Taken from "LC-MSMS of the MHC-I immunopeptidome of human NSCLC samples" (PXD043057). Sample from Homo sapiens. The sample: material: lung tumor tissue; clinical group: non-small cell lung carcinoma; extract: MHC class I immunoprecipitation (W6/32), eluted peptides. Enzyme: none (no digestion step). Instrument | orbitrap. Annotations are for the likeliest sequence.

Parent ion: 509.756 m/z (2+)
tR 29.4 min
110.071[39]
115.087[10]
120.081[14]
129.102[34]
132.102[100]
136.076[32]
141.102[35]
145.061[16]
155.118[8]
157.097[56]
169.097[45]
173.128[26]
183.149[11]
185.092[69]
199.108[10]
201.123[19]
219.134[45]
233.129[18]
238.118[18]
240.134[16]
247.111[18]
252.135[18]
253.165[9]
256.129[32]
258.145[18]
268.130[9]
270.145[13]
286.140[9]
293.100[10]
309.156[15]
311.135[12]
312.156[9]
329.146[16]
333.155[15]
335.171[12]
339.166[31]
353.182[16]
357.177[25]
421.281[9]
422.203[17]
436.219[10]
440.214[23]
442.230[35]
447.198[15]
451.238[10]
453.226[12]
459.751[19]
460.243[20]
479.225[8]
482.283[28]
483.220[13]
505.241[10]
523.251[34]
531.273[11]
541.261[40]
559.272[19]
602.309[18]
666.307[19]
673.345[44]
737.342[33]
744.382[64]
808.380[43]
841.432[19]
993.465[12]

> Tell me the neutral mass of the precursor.
1017.497 Da, which is the difference m/z − 1.00728 multiplied by 2.

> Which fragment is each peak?
- 132.102: y1
- 219.134: y2
- 460.243: y5
- 185.092: b2
- 256.129: b3
- 357.177: b4
- 559.272: b6
- 201.123: y2-H2O
- 258.145: y3-H2O
- 442.230: y5-H2O
- 238.118: b3-H2O
- 339.166: b4-H2O
- 440.214: b5-H2O
- 541.261: b6-H2O
- 157.097: a2
- 252.135: int PAT-H2O
- 268.130: int TPS-H2O
- 270.145: int PAT
- 286.140: int TPS
- 329.146: int PSGS

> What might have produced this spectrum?
SPATTTPSGSL (99%)

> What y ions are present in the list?
y1, y2 and y5.

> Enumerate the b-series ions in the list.
b2, b3, b4 and b6.

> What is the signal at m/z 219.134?
Assignment for m/z 219.134: y2, i.e. the last 2 residues (SL), charge 1+.

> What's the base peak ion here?
Identity of m/z 132.102: y1 - the last residue (L), charge 1+.